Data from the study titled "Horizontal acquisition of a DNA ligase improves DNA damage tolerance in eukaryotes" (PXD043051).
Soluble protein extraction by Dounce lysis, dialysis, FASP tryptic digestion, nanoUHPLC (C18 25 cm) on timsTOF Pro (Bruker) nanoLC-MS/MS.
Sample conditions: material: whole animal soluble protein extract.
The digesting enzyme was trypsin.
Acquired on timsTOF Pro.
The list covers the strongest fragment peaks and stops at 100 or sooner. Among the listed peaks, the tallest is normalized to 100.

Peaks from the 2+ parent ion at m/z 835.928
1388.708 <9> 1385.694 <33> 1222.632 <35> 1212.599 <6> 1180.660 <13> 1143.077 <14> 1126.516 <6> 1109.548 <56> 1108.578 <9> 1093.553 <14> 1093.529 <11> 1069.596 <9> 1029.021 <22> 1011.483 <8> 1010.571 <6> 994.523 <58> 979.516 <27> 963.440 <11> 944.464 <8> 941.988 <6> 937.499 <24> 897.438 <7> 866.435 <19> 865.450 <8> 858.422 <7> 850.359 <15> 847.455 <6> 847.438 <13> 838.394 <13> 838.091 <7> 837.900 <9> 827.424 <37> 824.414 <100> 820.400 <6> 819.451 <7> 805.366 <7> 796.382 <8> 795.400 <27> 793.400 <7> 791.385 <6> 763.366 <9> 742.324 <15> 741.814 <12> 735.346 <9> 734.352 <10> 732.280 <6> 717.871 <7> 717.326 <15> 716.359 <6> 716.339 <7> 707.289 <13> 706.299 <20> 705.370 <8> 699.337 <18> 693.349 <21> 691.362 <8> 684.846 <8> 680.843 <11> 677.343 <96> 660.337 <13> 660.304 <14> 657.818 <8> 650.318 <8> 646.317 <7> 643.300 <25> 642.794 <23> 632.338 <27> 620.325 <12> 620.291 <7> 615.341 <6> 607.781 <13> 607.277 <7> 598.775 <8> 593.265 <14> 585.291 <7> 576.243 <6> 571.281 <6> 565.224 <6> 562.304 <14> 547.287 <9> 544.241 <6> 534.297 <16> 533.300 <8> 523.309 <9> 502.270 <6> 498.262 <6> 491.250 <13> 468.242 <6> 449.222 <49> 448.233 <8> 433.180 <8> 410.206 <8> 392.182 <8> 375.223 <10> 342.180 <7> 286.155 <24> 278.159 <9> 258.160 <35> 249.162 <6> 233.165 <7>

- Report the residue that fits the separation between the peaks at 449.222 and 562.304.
  Subtraction gives 113.082, which matches the residue mass of leucine or isoleucine (L/I) (113.084).

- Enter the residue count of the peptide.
  Residues: 15.

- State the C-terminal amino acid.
  K (lysine).

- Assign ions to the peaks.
  375.223 -> y3+ +DIK; 533.300 -> y5+ +SA; 620.325 -> y6+ +S; 677.343 -> y7+ +G; 824.414 -> y8+ +F; 937.499 -> y9+ +I; 1109.548 -> y11+ +DG; 1222.632 -> y12+ +L; 1385.694 -> y13+ +Y; 693.349 -> y13++; 286.155 -> b2+ +WV; 449.222 -> b3+ +Y; 562.304 -> b4+ +L; 734.352 -> b6+ +DG; 847.438 -> b7+ +I; 684.846 -> y13-NH3++; 716.339 -> b6-H2O+; 258.160 -> a2+; 392.182 -> YLD internal; 491.250 -> VYLD internal

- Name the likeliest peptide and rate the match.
  1. WVYLDGIFGSSADIK (99%)

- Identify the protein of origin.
  Dynein heavy chain, cytosolic (JYZ213_LOCUS13041, A0A814CWX0, Adineta steineri), residues 1673 to 1687; the same sequence is also encoded elsewhere (other genes: 3).

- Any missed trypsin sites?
  None.

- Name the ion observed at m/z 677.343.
  m/z 677.343 is y7+: the last 7 residues (GSSADIK), charge 1+.

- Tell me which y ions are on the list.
  y3, y5, y6, y7, y8, y9, y11, y12 and y13.